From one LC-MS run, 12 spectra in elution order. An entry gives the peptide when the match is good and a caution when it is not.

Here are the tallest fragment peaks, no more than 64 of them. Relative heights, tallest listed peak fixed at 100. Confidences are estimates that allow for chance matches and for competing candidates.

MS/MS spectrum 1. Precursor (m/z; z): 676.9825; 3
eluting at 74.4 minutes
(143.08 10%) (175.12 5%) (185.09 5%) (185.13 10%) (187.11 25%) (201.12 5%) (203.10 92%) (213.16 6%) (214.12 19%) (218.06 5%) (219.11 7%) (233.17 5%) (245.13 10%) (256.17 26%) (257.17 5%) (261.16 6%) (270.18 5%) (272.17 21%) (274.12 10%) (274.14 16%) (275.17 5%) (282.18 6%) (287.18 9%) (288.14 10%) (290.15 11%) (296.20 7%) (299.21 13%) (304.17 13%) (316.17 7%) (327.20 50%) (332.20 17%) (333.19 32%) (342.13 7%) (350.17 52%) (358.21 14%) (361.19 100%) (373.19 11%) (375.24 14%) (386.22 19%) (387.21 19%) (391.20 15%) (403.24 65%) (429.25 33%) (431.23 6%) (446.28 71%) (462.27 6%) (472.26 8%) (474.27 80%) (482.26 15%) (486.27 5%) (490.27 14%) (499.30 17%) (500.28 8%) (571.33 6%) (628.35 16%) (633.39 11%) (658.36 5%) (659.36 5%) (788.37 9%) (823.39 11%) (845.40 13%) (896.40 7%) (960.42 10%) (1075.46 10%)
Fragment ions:
175.12 → y1 +R
272.17 → y2 +P
386.22 → y3 +N
499.30 → y4 +I
628.35 → y5 +E
788.37 → y6 +C(+57.02)
845.40 → y7 +G
960.42 → y8 +D
1075.46 → y9 +D
500.28 → b4
185.09 → b3-H2O++
482.26 → b4-H2O
823.39 → b7-H2O
Putative peptide: EEKLPEDIDDGC(+57.02)EINPR
Certainty: 0.90
Cleavage: one end was not made by the enzyme

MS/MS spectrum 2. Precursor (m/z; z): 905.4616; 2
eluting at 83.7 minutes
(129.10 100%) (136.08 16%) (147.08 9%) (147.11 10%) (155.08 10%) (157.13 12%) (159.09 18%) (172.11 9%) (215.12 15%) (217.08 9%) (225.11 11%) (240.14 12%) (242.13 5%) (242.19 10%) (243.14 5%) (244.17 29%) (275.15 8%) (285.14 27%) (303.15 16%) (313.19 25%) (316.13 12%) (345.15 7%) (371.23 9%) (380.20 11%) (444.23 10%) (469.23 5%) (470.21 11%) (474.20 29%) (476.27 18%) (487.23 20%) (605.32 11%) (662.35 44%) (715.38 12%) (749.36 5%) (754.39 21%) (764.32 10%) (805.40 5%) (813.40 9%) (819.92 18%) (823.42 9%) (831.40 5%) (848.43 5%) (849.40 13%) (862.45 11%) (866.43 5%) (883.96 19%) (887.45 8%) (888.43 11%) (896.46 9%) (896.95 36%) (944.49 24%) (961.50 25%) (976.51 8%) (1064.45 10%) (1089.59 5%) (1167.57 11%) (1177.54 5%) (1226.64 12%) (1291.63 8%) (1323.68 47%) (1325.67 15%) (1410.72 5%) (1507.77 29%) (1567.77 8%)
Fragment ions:
476.27 → y4
605.32 → y5 +E
944.49 → y8 +PLE
1226.64 → y11 +PGQ
1323.68 → y12 +P
662.35 → y12++
1410.72 → y13 +S
1507.77 → y14 +P
754.39 → y14++
819.92 → y15++ +M
172.11 → b1 +(+43.01)-K
303.15 → b2 +M
487.23 → b4 +PS
866.43 → b8
243.14 → y2-H2O
285.14 → b2-H2O
469.23 → b4-H2O
470.21 → b4-NH3
849.40 → b8-NH3
831.40 → b15-NH3++
275.15 → a2
896.46 → p-H2O++
896.95 → p-NH3++
155.08 → int. PG
217.08 → int. SE
316.13 → int. MPS
380.20 → int. PPGQ
Putative peptide: (+43.01)-KMPSPPGQPLEEKSEL
Certainty: 0.85
Also possible: anything else (0.15)

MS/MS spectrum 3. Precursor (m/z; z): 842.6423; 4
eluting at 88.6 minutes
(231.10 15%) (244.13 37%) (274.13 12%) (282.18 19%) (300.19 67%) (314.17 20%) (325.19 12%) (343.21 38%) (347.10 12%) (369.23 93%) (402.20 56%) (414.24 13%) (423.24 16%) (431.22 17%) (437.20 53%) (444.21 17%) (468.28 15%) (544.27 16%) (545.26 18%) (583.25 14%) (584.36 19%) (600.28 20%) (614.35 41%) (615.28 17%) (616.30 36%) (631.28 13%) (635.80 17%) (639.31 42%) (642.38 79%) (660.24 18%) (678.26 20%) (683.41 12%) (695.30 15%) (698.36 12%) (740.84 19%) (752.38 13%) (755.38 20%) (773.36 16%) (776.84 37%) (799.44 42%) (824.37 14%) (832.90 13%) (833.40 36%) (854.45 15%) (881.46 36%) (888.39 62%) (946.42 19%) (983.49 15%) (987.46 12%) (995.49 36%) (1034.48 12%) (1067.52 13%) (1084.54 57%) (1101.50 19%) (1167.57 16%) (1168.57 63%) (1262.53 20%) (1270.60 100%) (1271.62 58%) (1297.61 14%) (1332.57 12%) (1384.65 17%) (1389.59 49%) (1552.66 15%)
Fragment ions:
444.21 → y3 +HC(+57.02)K
545.26 → y4 +T
773.36 → y6 +VE
888.39 → y7 +D
987.46 → y8 +V
1101.50 → y9 +N
631.28 → y10++ +C(+57.02)
1332.57 → y11 +A
1389.59 → y12 +G
695.30 → y12++
1552.66 → y13 +Y
776.84 → y13++
946.42 → y16++ +PEL
314.17 → b3 +IAE
1297.61 → b23++
824.37 → y14-H2O++
Putative peptide: IAETEEGENIKFNPELYGAC(+57.02)NVDVETHC(+57.02)K via the M+1 peak
Certainty: 0.70
Also possible: IAETEEGENIKFN(+0.98)PELYGAC(+57.02)NVDVETHC(+57.02)K (0.10); IAETEEGEN(+0.98)IKFNPELYGAC(+57.02)NVDVETHC(+57.02)K (0.10)
Either deamidation, or the instrument picked a heavier isotope.
Organism: Nematostella vectensis

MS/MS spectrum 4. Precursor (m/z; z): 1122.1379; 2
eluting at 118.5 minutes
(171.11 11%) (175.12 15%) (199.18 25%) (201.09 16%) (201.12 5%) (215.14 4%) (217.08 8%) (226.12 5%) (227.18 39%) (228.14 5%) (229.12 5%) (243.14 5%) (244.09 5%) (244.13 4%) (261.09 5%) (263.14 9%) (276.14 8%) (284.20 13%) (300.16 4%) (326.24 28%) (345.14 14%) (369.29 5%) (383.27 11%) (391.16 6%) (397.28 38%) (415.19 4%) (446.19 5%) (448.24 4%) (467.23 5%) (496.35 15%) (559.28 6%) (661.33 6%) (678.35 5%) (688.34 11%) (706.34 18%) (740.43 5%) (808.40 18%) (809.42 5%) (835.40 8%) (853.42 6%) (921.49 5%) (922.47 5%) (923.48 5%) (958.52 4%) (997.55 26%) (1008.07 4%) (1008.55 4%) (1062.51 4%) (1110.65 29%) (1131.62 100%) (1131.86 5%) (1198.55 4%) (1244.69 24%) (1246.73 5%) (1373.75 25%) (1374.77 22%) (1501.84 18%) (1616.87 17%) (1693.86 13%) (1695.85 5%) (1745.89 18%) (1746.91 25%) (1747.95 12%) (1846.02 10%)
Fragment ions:
175.12 → y1 +R
467.23 → y3 +YE
808.40 → y6 +NNL
921.49 → y7 +L
1131.62 → y9 +PL
1244.69 → y10 +I
1373.75 → y11 +E
1501.84 → y12 +K
1616.87 → y13 +D
1745.89 → y14 +E
958.52 → y16++ +AV
227.18 → b2 +LI
326.24 → b3 +V
397.28 → b4 +A
496.35 → b5 +V
740.43 → b7 +ED
997.55 → b9 +KE
1110.65 → b10 +I
199.18 → a2
369.29 → a4
171.11 → int. VA
201.12 → int. VE-CO
215.14 → int. EI-CO
228.14 → int. LN
229.12 → int. VE
243.14 → int. EI
244.13 → int. DK
284.20 → int. IVA
300.16 → int. AVE
383.27 → int. IVAV
415.19 → int. AVED
Putative peptide: LIVAVEDKEIPLLNNLYER via the M+2 peak
Certainty: 0.99
Organism: Nematostella vectensis

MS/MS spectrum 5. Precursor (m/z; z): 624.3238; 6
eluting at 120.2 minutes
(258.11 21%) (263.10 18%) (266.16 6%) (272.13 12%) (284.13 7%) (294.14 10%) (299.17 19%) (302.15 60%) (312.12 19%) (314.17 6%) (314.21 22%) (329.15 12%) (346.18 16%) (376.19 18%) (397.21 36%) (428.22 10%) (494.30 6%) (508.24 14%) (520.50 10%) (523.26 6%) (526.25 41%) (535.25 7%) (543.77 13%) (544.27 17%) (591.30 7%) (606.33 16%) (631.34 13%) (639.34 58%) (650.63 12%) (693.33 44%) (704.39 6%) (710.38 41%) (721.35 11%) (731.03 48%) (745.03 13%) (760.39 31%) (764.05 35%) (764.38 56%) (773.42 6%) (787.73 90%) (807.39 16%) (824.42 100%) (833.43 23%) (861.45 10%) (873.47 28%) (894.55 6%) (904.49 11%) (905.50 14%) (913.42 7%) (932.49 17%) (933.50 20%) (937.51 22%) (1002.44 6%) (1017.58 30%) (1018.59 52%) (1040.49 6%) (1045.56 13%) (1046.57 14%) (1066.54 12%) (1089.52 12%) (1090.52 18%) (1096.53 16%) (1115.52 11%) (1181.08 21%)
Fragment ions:
397.21 → y3 +YSK
526.25 → y4 +E
639.34 → y5 +L
710.38 → y6 +A
824.42 → y7 +N
937.51 → y8 +L
1066.54 → y9 +E
266.16 → b2 +KH
693.33 → b18+++
731.03 → b19+++ +I
764.05 → b20+++ +V
1181.08 → b21++ +A
787.73 → b21+++
508.24 → y4-H2O
807.39 → y7-NH3
258.11 → int. QE
299.17 → int. LNA
314.17 → int. ALE
329.15 → int. AQE
428.22 → int. ELNA
764.38 → b20+++ isotope
Putative peptide: KHEAFESDLAAHQDRVDQIVAIAQELNALEYSK via the M+2 peak
Certainty: 0.85
Also possible: anything else (0.15)

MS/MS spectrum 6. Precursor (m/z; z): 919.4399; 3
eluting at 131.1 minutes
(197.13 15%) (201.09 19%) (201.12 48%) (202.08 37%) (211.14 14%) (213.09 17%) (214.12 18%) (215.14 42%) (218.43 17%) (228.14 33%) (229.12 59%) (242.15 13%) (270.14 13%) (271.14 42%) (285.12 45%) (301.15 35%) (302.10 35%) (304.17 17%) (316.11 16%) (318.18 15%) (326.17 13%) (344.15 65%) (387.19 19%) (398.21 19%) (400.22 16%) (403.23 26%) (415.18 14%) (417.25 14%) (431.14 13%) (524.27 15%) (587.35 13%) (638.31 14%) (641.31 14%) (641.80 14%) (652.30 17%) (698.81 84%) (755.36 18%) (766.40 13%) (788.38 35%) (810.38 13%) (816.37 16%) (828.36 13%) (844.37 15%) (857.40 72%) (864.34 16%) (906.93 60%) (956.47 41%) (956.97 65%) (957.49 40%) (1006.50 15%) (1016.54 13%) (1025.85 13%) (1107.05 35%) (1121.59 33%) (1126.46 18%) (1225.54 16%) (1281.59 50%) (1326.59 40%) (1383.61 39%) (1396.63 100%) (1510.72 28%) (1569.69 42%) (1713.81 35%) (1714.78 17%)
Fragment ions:
524.27 → y4
638.31 → y5 +N
766.40 → y6 +K
1281.59 → y11
641.31 → y11++
1396.63 → y12 +D
698.81 → y12++
755.36 → y13++ +L
1713.81 → y15 +GF
857.40 → y15++
906.93 → y16++ +V
956.47 → y17++ +V
229.12 → b2 +LD
344.15 → b3 +D
415.18 → b4 +A
844.37 → b8
201.12 → a2
387.19 → a4
816.37 → a8
301.15 → int. SNV
302.10 → int. DDA
304.17 → int. VGF
316.11 → int. DAE
318.18 → int. GFL
400.22 → int. SNVV
403.23 → int. VVGF
417.25 → int. VGFL
431.14 → int. DDAE
641.80 → y11++ isotope
956.97 → y17++ isotope
Putative peptide: LDDAESNVVVGFLDGDDDLKNAFMR via the M+1 peak
Certainty: 0.95
Organism: Nematostella vectensis

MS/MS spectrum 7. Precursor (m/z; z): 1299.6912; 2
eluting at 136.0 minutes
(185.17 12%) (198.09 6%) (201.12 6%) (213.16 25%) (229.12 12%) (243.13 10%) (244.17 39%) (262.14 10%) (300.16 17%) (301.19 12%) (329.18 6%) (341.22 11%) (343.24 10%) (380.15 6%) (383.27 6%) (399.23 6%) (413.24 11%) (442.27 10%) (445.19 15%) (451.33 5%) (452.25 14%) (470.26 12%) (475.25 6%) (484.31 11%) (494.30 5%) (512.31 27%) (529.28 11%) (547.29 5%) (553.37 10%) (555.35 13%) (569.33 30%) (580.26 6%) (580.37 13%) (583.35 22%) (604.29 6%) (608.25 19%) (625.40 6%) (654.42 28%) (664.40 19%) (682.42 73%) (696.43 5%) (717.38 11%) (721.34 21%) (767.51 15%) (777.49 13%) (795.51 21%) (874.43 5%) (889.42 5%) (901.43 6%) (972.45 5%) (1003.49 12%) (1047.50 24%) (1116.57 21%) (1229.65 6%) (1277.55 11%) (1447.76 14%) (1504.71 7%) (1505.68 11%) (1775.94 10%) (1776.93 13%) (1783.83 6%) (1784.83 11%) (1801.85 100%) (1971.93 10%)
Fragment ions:
262.14 → y2 +DK
475.25 → y4 +NV
604.29 → y5 +E
717.38 → y6 +I
889.42 → y8 +GD
1047.50 → y10 +GT
1277.55 → y12 +DD
1801.85 → y17
901.43 → y17++
1971.93 → y19 +GI
213.16 → b2 +IV
512.31 → b5 +LEG
625.40 → b6 +L
682.42 → b7 +G
795.51 → b8 +I
1783.83 → y17-H2O
1784.83 → y17-NH3
494.30 → b5-H2O
664.40 → b7-H2O
777.49 → b8-H2O
185.17 → a2
484.31 → a5
654.42 → a7
767.51 → a8
201.12 → int. SL
229.12 → int. ID
243.13 → int. LE
300.16 → int. LEG
341.22 → int. LNI
399.23 → int. VLEG
413.24 → int. LEGL
Putative peptide: IVLEGLGIPSLNIDDGTGDIENVDK via the M+2 peak
Certainty: 0.98
Organism: Nematostella vectensis

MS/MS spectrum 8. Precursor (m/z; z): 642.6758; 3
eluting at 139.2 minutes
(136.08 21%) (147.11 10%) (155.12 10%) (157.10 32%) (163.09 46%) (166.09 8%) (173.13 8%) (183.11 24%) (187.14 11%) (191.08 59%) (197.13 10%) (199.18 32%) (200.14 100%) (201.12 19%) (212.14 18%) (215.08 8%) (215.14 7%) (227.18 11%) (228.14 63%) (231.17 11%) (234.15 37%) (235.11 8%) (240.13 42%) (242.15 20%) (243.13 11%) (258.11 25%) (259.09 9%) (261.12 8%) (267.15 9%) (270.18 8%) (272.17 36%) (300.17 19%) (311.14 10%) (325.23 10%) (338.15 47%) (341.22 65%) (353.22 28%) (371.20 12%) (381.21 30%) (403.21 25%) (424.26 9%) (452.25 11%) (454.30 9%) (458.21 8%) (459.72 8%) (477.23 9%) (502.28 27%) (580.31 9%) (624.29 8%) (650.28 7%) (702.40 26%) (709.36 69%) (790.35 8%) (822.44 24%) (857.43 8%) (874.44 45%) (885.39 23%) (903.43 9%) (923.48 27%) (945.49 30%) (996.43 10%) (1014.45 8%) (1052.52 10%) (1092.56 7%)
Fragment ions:
147.11 → y1 +K
234.15 → y2 +S
381.21 → y3 +F
452.25 → y4 +A
580.31 → y5 +Q
709.36 → y6 +E
822.44 → y7 +I
923.48 → y8 +T
228.14 → b2 +NL
341.22 → b3 +L
454.30 → b4 +L
403.21 → y7-NH3++
200.14 → a2
371.20 → int. IEQ
Putative peptide: NLLLSTTEETIEQAFSK via the M+2 peak
Certainty: 0.99
Organism: Nematostella vectensis

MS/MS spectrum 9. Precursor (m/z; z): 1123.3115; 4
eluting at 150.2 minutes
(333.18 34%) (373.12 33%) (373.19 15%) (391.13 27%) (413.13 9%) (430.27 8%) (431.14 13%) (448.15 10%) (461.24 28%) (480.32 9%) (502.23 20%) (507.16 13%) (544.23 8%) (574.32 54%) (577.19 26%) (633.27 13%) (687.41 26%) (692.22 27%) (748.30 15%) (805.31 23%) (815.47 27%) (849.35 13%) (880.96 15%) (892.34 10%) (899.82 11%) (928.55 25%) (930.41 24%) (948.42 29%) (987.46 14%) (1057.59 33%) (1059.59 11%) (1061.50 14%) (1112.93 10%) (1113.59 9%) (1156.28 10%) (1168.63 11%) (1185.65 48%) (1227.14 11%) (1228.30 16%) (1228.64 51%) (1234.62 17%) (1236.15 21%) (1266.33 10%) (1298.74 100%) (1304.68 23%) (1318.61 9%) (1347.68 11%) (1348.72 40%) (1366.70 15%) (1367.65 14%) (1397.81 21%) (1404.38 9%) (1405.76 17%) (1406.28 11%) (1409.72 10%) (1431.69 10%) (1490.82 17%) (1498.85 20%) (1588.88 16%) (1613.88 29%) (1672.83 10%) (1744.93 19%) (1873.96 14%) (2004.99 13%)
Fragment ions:
430.27 → y4
1234.62 → y10
880.96 → y15++
1236.15 → y22++
1348.72 → y24++ +PK
1228.30 → y33+++
391.13 → b3 +C(+57.02)TE
448.15 → b4 +G
577.19 → b5 +E
692.22 → b6 +D
805.31 → b7 +I
892.34 → b8 +S
1227.14 → y22-H2O++
373.12 → b3-H2O
431.14 → int. EGED
480.32 → int. PVGLI
1228.64 → y33+++ isotope
Putative peptide: C(+57.02)TEGEDISMEC(+57.02)PVGLIPKPGTLNLDGLDKINWDELFSVPK via the M+3 peak
Certainty: 0.90
Organism: Nematostella vectensis

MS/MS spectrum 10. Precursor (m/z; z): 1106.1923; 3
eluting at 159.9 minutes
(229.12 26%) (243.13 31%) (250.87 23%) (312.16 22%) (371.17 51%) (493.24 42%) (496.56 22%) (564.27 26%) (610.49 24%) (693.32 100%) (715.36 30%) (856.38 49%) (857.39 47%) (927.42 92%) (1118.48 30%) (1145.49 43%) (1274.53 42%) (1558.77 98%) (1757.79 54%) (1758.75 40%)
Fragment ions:
493.24 → y5
564.27 → y6 +A
693.32 → y7 +E
856.38 → y8 +Y
927.42 → y9 +A
1145.49 → y11 +SM
1274.53 → y12 +E
1757.79 → y16
243.13 → b2 +EL
1558.77 → b13
371.17 → int. PSW
Putative peptide: ELMDILEESKQEIPSWLESMAYEASSGSR via the M+1 peak
Certainty: 0.90
Organism: Nematostella vectensis

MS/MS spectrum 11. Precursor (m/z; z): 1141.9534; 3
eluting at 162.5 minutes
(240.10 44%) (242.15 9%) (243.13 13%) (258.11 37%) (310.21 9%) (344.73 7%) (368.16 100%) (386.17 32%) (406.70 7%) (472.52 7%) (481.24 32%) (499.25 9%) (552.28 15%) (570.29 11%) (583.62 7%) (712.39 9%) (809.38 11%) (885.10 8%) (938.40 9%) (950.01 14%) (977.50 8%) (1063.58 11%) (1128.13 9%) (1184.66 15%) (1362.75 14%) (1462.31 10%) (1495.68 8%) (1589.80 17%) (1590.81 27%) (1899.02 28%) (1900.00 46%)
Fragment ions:
1589.80 → y14
1899.02 → y17 +PLV
950.01 → y17++
258.11 → b2 +EQ
386.17 → b3 +Q
499.25 → b4 +L
570.29 → b5 +A
240.10 → b2-H2O
368.16 → b3-H2O
481.24 → b4-H2O
552.28 → b5-H2O
809.38 → b7-H2O
242.15 → int. QL
243.13 → int. LE
310.21 → int. PLV
1590.81 → y14 isotope
Putative peptide: EQQLAQEQVLELLPLVSEINAVSEELDKQK via the M+3 peak
Certainty: 0.50
Also possible: anything else (0.50)

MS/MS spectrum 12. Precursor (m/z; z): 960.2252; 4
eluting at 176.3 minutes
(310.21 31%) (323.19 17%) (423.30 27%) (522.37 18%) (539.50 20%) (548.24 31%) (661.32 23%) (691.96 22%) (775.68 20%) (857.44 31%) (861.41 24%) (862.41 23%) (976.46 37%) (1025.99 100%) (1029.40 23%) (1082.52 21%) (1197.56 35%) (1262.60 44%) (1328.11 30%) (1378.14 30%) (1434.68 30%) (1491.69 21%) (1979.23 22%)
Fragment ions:
1491.69 → y12
861.41 → y14++ +ET
976.46 → y16++ +ET
1025.99 → y17++ +V
1082.52 → y18++ +I
1197.56 → y20++ +DD
548.24 → b5
661.32 → b6 +L
857.44 → b8 +PV
310.21 → int. LPV
423.30 → int. LPVL
522.37 → int. PVLLV
Putative peptide: LDSTMLPVLLVMEDDIVETETQDTQEMVDRLEK via the M+2 peak
Certainty: 0.90
Organism: Nematostella vectensis

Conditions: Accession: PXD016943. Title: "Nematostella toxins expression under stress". The sample under study is from Nematostella vectensis. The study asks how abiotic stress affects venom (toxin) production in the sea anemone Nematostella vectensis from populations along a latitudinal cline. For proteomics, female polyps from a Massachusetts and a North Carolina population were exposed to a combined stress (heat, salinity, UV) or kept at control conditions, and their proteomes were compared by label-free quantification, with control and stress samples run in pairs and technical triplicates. Three female polyps per tube frozen in liquid nitrogen, lysed in 8 M urea/400 mM ammonium bicarbonate, centrifuged, BCA assay; 10 µg protein analysed by LC-MS/MS on Q Exactive Plus, label-free quantification, technical triplicates. Experimental condition: material: whole polyps (3 females pooled); strain: North Carolina population; treatment: control (20 °C, normal conditions). The peptides come from proteins digested with trypsin. Frag. method: HCD.